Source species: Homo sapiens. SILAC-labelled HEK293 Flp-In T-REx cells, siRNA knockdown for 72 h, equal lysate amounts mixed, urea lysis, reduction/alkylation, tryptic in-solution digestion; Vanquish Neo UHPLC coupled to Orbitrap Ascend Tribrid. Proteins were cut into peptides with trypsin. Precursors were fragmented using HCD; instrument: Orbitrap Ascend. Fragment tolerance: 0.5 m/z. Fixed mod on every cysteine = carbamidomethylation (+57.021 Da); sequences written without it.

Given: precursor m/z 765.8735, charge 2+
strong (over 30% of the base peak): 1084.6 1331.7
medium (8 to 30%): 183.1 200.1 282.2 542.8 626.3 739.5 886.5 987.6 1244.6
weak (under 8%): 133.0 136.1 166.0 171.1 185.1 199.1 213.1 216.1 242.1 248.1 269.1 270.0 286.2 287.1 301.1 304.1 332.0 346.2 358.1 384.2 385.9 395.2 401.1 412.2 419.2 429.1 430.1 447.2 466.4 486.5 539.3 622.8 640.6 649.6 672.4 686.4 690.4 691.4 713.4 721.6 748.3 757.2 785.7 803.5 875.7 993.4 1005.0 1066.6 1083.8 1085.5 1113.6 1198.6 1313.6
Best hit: AQSCPTFLCALPR[Label:13C(6)15N(4)] [0.99]
Modifications: a heavy SILAC label on R13
Elemental formula: C59[13C]6H105N15[15N]4O19S2
Calculated monoisotopic mass: 1529.7358 Da
Error: -2.2 ppm
Intensity explained: 75%
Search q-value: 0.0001
From protein: ATP synthase mitochondrial F1 complex assembly factor 1 (ATPAF1, Q5TC12)
Organism: Homo sapiens
Precursor neutral mass: 1529.732 Da
Stretches of unproven order: A1-Q2
Fragment matches:
183.1: b2-17
185.1: y1
200.1: b2
269.1: b3-18
282.2: y2
287.1: b3
395.2: y3
419.2: a4
429.1: b4-18
447.2: b4
466.4: y4
542.8: y9^2
622.8: y10^2
626.3: y5
739.5: y6
886.5: y7
987.6: y8
1066.6: y9-18
1084.6: y9
1085.5: y9 13C
1244.6: y10
1313.6: y11-18
1331.7: y11